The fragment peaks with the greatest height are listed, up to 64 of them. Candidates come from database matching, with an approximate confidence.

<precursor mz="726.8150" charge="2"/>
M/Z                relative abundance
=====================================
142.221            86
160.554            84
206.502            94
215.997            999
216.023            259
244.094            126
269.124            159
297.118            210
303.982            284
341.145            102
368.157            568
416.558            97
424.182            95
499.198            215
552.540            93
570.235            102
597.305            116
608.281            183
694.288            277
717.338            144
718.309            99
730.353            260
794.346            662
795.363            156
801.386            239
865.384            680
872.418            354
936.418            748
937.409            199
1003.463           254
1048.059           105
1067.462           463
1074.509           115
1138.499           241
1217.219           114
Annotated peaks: 608.281 (y(5)); 794.346 (y(7)); 865.384 (y(8)); 936.418 (y(9)); 1067.462 (y(10)); 1138.499 (y(11)); 244.094 (b(3)); 730.353 (y(7)-CH4SO); 801.386 (y(8)-CH4SO); 872.418 (y(9)-CH4SO); 1003.463 (y(10)-CH4SO); 297.118 (b(4)-H2O); 368.157 (b(5)-H2O); 499.198 (b(6)-H2O); 570.235 (b(7)-H2O); 718.309 (parent-NH3^2)
Likeliest peptide: EGGAAMAAGESM[+15.9949]AQR 0.99
Elemental formula: C55H93N19O23S2; Monoisotopic mass: 1451.6133 Da; Mass error: +1.5 ppm; Intensity explained: 60%; Bond coverage: 7 of 14; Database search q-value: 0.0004

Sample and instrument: This sample is of Bos taurus origin. Experimental condition: material: testes parenchyma. The proteins had been digested by trypsin. Mass spectrometer: Q Exactive. Fragmentation method: HCD.